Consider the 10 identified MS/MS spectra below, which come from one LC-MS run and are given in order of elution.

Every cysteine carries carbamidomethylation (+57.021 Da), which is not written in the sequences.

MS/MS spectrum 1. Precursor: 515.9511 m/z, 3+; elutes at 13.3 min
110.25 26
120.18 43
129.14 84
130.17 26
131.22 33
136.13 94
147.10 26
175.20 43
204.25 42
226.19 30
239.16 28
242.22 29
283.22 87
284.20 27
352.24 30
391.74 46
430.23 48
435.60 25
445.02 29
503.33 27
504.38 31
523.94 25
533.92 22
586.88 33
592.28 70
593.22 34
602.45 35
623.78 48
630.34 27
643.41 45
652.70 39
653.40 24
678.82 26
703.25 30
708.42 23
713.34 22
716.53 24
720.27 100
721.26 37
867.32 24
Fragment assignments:
- 110.25: immonium H
- 129.14: y(1)-H2O
- 147.10: y(1)
- 204.25: y(2)
- 242.22: b(2)
- 430.23: y(4)
- 533.92: y(10)++
- 602.45: y(11)++
- 630.34: y(6)
- 652.70: y(12)++
Top hit: LQTHLVSHISPEGK (confidence 0.99)
PTMs: none
Chemical formula: C68H112N20O21
Cleavages seen: 7 of 13

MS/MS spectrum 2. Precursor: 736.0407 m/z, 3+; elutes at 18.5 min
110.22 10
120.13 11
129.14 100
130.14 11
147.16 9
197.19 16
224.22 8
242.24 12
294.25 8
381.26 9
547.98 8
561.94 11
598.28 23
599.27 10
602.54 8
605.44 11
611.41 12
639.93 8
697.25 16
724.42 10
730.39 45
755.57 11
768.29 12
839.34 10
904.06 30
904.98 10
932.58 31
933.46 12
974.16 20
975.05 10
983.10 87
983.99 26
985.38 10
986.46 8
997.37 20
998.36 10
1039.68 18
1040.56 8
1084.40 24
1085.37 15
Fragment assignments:
- 120.13: immonium F
- 129.14: y(1)-H2O
- 147.16: y(1)
- 242.24: b(2)
- 294.25: y(2)
- 381.26: y(3)
- 561.94: b(11)++
- 598.28: y(5)
- 599.27: y(5) 13C
- 605.44: b(12)++
- 611.41: y(12)++
- 639.93: y(13)++
- 697.25: y(6)
- 730.39: precursor-H2O+++
- 755.57: b(16)++
- 768.29: y(7)
- 839.34: y(8)
- 904.06: y(18)++
- 932.58: y(19)++
- 983.10: y(20)++
- 985.38: b(10)
- 986.46: b(10) 13C
- 997.37: y(10)
- 998.36: y(10) 13C
- 1039.68: y(21)++
- 1084.40: y(11)
- 1085.37: y(11) 13C
Top hit: KITGPGNFIGHSGTAAVGCSFK (confidence 0.99)
PTMs: only the fixed ones
Chemical formula: C97H152N28O29S
Cleavages seen: 15 of 21

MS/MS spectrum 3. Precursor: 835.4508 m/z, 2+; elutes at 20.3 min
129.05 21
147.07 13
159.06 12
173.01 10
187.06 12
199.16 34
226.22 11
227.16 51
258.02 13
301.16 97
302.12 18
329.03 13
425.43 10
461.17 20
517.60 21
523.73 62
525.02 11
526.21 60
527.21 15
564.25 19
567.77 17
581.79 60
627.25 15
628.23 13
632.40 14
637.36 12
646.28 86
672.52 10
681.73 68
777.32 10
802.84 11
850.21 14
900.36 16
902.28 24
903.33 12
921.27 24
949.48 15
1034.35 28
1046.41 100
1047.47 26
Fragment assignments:
- 129.05: y(1)-H2O
- 147.07: y(1)
- 187.06: y(2)-NH3
- 199.16: a(2)
- 227.16: b(2)
- 301.16: y(3)
- 526.21: y(5)
- 527.21: y(5) 13C
- 627.25: y(6)
- 637.36: b(6)-H2O
- 902.28: y(8)
- 903.33: y(8) 13C
Top hit: ILLSNNLM(+15.99)QTPQPGK (confidence 0.90)
PTMs: oxidation on M8
Chemical formula: C72H124N20O23S
Cleavages seen: 6 of 14

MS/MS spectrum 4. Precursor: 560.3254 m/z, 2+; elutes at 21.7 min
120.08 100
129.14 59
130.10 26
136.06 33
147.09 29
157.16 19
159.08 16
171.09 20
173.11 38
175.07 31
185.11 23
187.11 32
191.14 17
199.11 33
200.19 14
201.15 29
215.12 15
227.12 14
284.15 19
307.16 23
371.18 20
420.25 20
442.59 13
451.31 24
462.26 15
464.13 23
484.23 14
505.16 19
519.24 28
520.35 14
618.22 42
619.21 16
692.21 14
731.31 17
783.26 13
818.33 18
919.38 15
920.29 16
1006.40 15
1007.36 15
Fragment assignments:
- 129.14: y(1)-H2O
- 147.09: y(1)
- 173.11: a(2)
- 201.15: b(2)
- 284.15: b(3)-H2O
- 307.16: y(2)
- 371.18: b(4)-H2O
- 420.25: y(3)
- 484.23: b(5)-H2O
- 519.24: y(4)
- 618.22: y(5)
- 619.21: y(5) 13C
- 731.31: y(6)
- 818.33: y(7)
- 919.38: y(8)
- 1006.40: y(9)
Top hit: LSTSIVVLCK (confidence 0.99)
PTMs: only the fixed ones
Chemical formula: C49H90N12O15S
Cleavages seen: 9 of 9

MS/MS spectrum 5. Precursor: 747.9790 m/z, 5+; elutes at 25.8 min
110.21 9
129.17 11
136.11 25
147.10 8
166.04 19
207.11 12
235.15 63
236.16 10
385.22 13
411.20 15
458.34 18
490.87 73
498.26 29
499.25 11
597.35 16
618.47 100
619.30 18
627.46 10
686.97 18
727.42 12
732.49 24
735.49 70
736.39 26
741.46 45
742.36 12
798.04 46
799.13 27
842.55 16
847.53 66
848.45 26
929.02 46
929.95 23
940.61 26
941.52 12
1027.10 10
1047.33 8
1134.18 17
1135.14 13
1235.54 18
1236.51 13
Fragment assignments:
- 110.21: immonium H
- 136.11: immonium Y
- 147.10: y(1)
- 385.22: b(3)
- 498.26: b(4)
- 499.25: b(4) 13C
- 597.35: b(5)
- 618.47: y(10)++
- 627.46: y(16)+++
- 686.97: y(11)++
- 735.49: y(12)++
- 741.46: b(13)++
- 798.04: b(14)++ or y(20)+++
- 842.55: y(14)++
- 847.53: b(15)++
- 929.02: b(16)++
- 940.61: y(16)++
- 1027.10: b(18)++
- 1047.33: y(27)+++
- 1134.18: b(20)++
- 1235.54: y(10)
- 1236.51: y(10) 13C
Top hit: RVEIVSDEEDATHIVYPVVDPHPDEYARPIFK (confidence 0.90)
PTMs: none
Chemical formula: C169H255N43O53
Cleavages seen: 11 of 31

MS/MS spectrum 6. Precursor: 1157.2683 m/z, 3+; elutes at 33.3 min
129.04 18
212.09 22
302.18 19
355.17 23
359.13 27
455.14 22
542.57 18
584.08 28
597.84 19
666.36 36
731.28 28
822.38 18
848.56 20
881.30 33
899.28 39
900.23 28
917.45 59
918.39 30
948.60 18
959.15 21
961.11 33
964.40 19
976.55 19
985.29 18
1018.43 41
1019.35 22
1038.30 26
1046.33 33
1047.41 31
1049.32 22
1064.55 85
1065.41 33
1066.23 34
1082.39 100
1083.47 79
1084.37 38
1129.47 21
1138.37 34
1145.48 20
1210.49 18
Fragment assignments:
- 129.04: y(1)-H2O
- 355.17: b(3)
- 455.14: a(4)
- 584.08: b(5)
- 731.28: b(6)
- 822.38: y(7)
- 881.30: b(15)++
- 917.45: b(8)
- 918.39: b(8) 13C
- 976.55: y(17)++
- 985.29: y(8)
- 1064.55: b(9)
- 1065.41: b(9) 13C
- 1082.39: y(9)
- 1083.47: y(9) 13C
- 1210.49: y(10)
Top hit: KLIQTFSVFPNQDEISDVVVQPYNSM(+15.99)LTLK (confidence 0.90)
PTMs: oxidation on M26
Chemical formula: C157H249N37O49S
Cleavages seen: 11 of 29

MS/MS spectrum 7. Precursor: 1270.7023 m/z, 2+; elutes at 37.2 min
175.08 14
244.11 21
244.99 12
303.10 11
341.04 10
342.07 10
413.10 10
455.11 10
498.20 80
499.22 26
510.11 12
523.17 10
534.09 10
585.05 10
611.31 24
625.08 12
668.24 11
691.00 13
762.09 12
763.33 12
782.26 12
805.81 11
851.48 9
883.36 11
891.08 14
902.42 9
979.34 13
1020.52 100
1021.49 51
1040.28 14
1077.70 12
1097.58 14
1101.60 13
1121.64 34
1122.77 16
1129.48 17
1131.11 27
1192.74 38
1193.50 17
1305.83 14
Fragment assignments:
- 175.08: y(1)
- 498.20: y(4)
- 499.22: y(4) 13C
- 611.31: y(5)
- 902.42: b(9)-H2O
- 979.34: a(10)
- 1020.52: y(10)
- 1021.49: y(10) 13C
- 1040.28: y(20)-H2O++
- 1121.64: y(11)
- 1122.77: y(11) 13C
- 1192.74: y(12)
- 1305.83: y(13)
Top hit: SAPTSTFLDSEVLATPGGVVIPIIR (confidence 0.90)
PTMs: none
Chemical formula: C115H190N28O36
Cleavages seen: 7 of 24

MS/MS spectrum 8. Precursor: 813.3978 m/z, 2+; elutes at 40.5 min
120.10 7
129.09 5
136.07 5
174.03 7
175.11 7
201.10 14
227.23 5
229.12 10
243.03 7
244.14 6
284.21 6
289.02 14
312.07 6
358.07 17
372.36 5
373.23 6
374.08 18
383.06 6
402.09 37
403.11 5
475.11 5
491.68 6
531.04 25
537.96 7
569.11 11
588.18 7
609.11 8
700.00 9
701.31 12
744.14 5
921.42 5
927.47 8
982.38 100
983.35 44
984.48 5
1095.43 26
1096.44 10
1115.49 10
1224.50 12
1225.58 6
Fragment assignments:
- 136.07: immonium Y
- 174.03: b(1)
- 175.11: y(1)
- 229.12: y(2)-NH3
- 289.02: b(2)
- 374.08: a(3)
- 402.09: b(3)
- 403.11: b(3) 13C
- 491.68: y(8)++
- 531.04: b(4)
- 537.96: y(4)
- 609.11: y(5)
- 982.38: y(8)
- 983.35: y(8) 13C
- 1095.43: y(9)
- 1096.44: y(9) 13C
- 1224.50: y(10)
- 1225.58: y(10) 13C
Top hit: (+42.01)-MDIELPYLAEYAR (confidence 0.99)
PTMs: acetylation on the N-terminus
Chemical formula: C74H112N16O23S
Cleavages seen: 8 of 12

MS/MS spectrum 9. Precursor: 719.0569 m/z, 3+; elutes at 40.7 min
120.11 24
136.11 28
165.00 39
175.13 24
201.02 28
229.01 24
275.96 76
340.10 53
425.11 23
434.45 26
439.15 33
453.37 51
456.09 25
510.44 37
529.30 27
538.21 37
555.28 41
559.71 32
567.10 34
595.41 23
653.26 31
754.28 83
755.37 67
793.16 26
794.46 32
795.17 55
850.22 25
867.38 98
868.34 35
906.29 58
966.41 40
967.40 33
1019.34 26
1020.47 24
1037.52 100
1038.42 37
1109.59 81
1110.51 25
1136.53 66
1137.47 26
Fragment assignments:
- 136.11: immonium Y
- 175.13: y(1)
- 275.96: b(2)
- 425.11: y(3)
- 434.45: y(7)++
- 439.15: b(3)
- 538.21: y(4)
- 559.71: b(9)++
- 567.10: b(4)
- 595.41: b(10)++
- 653.26: y(5)
- 754.28: y(6)
- 793.16: b(6)
- 795.17: y(14)++
- 867.38: y(7)
- 868.34: y(7) 13C
- 906.29: b(7)
- 966.41: y(8)
- 1019.34: b(8)
- 1037.52: y(9)
- 1038.42: y(9) 13C
- 1136.53: y(10)
- 1137.47: y(10) 13C
Top hit: M(+15.99)QYQPELIVAVITDLLHR (confidence 0.99)
PTMs: oxidation on M1
Chemical formula: C97H159N25O28S
Cleavages seen: 14 of 17

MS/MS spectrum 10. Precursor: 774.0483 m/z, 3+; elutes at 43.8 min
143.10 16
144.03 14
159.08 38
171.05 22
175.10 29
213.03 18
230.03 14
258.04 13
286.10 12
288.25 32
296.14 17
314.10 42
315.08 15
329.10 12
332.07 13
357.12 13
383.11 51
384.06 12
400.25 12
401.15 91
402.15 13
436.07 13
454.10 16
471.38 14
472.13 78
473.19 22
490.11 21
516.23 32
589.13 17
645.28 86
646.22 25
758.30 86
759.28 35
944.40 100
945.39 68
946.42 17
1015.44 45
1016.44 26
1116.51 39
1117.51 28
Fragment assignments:
- 159.08: immonium W
- 175.10: y(1)
- 213.03: b(2)-H2O
- 288.25: y(2)
- 314.10: b(3)-H2O
- 332.07: b(3)
- 383.11: y(3)-H2O
- 384.06: y(3)-H2O 13C
- 401.15: y(3)
- 402.15: y(3) 13C
- 472.13: b(5)-H2O
- 473.19: b(5)-H2O 13C
- 490.11: b(5)
- 516.23: y(4)
- 589.13: b(6)
- 645.28: y(5)
- 646.22: y(5) 13C
- 758.30: y(6)
- 759.28: y(6) 13C
- 944.40: y(7)
- 945.39: y(7) 13C
- 1015.44: y(8)
- 1016.44: y(8) 13C
- 1116.51: y(9)
- 1117.51: y(9) 13C
Top hit: (+42.01)-TSTSAVDGGLGSETAWLEDLLR (confidence 0.99)
PTMs: acetylation on the N-terminus
Chemical formula: C99H158N26O38
Cleavages seen: 12 of 21

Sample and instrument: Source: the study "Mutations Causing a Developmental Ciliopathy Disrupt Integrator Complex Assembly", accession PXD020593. Species listed for the study: Drosophila melanogaster and Homo sapiens. Sample conditions: strain: S2. The digesting enzyme was trypsin. Acquired on Orbitrap Fusion. Fragment tolerance: 0.5 m/z.